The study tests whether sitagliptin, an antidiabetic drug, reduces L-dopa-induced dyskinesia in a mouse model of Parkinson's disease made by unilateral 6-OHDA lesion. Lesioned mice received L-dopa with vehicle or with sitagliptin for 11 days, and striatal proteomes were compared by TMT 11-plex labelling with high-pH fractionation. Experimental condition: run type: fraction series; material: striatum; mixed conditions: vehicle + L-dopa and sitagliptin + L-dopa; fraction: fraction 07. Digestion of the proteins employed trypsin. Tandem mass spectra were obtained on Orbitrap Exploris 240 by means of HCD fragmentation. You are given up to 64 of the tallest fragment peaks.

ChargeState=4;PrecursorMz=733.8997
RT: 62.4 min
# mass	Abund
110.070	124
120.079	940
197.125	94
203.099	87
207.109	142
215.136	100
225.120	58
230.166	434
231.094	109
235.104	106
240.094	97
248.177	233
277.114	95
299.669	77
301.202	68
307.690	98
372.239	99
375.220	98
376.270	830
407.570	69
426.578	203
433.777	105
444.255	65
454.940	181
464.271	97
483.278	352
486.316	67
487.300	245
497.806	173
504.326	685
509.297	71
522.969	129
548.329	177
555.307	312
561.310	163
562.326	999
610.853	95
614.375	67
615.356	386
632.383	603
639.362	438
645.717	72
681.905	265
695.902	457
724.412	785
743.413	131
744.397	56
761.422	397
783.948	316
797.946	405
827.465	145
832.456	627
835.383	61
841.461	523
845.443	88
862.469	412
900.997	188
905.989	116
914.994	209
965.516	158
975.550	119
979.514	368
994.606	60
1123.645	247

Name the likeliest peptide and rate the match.
(tmt)-AAHK(tmt)QEPGLGFSFELTEQQK(tmt)
Certainty: very strong
Next best: none close

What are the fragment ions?
562.33 is b6(2+), 120.08 is imm(F), 376.27 is y1, 724.41 is b10(2+), 504.33 is y2, 832.46 is b12-H2O(2+), 632.38 is y3, 841.46 is b12(2+), 695.90 is b9(2+), 639.36 is b8(2+), 230.17 is tag ion, 862.47 is y5, 797.95 is b11(2+), 761.42 is y4, 615.36 is y3-NH3, 979.51 is b14(2+), 483.28 is b10(3+), 1123.65 is b6, 487.30 is y2-NH3, 914.99 is b13(2+), 426.58 is b8(3+), 497.81 is b5(2+), 561.31 is b12(3+), 207.11 is internal FS-CO, 743.41 is y4-H2O, 110.07 is imm(H), 975.55 is y6, 905.99 is b13-H2O(2+), 231.09 is internal TE, 235.10 is internal FS, 433.78 is b4(2+), 215.14 is internal LT, 372.24 is b2, 375.22 is b6(3+), 464.27 is b9(3+), 277.11 is internal FE, 610.85 is b7(2+), 197.13 is internal LT-H2O, 845.44 is y5-NH3, 203.10 is internal TE-CO, 509.30 is b3, 407.57 is b7(3+), 301.20 is b1, 486.32 is y2-H2O, 614.38 is y3-H2O, 994.61 is b5, 744.40 is y4-NH3

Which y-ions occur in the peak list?
y1, y2, y3, y4, y5 and y6.

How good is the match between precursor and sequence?
Theoretical m/z 733.9088; mass error -12.5 ppm.